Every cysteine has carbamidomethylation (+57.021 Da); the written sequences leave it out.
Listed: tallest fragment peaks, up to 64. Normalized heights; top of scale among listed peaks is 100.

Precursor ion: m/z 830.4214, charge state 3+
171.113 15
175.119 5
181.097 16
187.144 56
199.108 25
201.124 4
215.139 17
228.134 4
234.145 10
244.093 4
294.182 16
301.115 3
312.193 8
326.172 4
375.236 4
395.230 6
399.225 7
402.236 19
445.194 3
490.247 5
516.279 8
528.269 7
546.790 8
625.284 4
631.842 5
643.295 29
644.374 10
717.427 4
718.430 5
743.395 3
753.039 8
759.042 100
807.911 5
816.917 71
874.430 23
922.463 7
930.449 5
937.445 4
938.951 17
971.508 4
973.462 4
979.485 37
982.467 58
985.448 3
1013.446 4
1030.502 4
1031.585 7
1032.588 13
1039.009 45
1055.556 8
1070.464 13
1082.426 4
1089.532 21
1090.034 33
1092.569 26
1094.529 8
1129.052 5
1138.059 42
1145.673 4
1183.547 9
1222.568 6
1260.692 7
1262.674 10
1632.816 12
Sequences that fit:
1. TLPTLSEDPSGEGILGYDKNPASK - 0.99
PTMs: none; Molecular formula: C108H173N27O40; Precursor error: +3.6 ppm; Share of listed intensity explained: 85%; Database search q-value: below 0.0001; Stretches of unproven order: T1-L2, P9-E12, G13-I14, Y17-D18, P21-A22, S23-K24
Peak identities: 759.042 is y22^3+, 816.917 is y16^2+, 982.467 is y19^2+, 187.144 is a2, 1039.009 is y20^2+, 1138.059 is y22^2+, 979.485 is y9, 1090.034 is y21^2+ isotope, 643.295 is int PTLSED, 1092.569 is y10, 199.108 is int PT, 874.430 is y17^2+, 1089.532 is y21^2+, 402.236 is y4, 938.951 is y18^2+, 215.139 is b2, 181.097 is int PT-H2O, 294.182 is b3-H2O, 171.113 is int GI, 1632.816 is y16, 234.145 is y2, 1262.674 is y12, 644.374 is y6, 546.790 is y10^2+, 312.193 is b3, 516.279 is y5, 528.269 is int PTLSE, 922.463 is y8, 399.225 is int PTLS, 395.230 is b4-H2O, 1129.052 is y22-H2O^2+, 807.911 is y16-H2O^2+, 490.247 is y9^2+, 631.842 is y12^2+, 973.462 is y19-H2O^2+, 1030.502 is y20-NH3^2+, 244.093 is int GEG, 201.124 is int LS, 445.194 is int LSED

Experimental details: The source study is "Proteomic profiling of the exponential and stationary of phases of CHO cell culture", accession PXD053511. The sample was taken from Cricetulus griseus. Cleavage enzyme: trypsin. For these measurements the instrument was Orbitrap Eclipse and fragmentation was done by HCD.